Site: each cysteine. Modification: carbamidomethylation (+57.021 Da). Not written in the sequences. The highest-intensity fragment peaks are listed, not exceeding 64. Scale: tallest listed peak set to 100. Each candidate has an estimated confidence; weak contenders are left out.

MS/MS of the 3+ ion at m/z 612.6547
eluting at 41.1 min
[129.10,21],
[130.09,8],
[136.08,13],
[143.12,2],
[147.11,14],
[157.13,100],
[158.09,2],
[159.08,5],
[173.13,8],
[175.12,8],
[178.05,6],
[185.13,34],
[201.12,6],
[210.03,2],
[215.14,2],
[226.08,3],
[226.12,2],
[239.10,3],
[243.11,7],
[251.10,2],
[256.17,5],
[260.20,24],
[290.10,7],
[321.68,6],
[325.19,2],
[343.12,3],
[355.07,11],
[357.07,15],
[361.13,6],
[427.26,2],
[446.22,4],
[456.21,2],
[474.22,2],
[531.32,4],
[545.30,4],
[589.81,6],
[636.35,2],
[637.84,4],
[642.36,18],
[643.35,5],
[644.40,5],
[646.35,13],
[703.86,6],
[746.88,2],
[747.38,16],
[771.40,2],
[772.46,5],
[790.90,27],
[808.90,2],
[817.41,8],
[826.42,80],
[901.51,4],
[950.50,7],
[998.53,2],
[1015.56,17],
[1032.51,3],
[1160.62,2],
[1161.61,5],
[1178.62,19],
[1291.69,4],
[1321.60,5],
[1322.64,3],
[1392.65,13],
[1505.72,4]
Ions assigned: 129.10 [y1-H2O], 130.09 [y1-NH3], 136.08 [imm. Y], 147.11 [y1], 157.13 [a2], 159.08 [AS internal], 185.13 [b2], 256.17 [b3], 260.20 [y2], 290.10 [SSD internal], 325.19 [b4-H2O], 361.13 [ASSD internal], 531.32 [y4], 589.81 [y9^2], 637.84 [y10-NH3^2], 644.40 [y5], 646.35 [y10^2], 703.86 [y11^2], 747.38 [y12^2], 772.46 [y6], 790.90 [y13^2], 817.41 [y14-H2O^2], 826.42 [y14^2], 901.51 [y7], 998.53 [y8-NH3], 1015.56 [y8], 1160.62 [y9-H2O], 1178.62 [y9], 1291.69 [y10]
Top hit: AIASSDLYNEQLRDLK
Est. probability: 99%
Runners-up: -
Mods: none
Calculated mass: 1834.9425 Da
Precursor error: -0.1 ppm
Backbone bonds with an ion: 13 of 15
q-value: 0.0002
Source protein: Transaldolase (tal, Q0RH18)
Taxon: Frankia alni
Stretches of unproven order: A1-I2, R13-D14

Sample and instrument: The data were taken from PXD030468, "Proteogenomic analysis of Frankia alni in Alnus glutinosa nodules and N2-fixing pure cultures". The sample was obtained from Frankia alni. Experimental condition: strain: ACN14a. The proteins underwent trypsin digestion. Acquired on Q Exactive HF.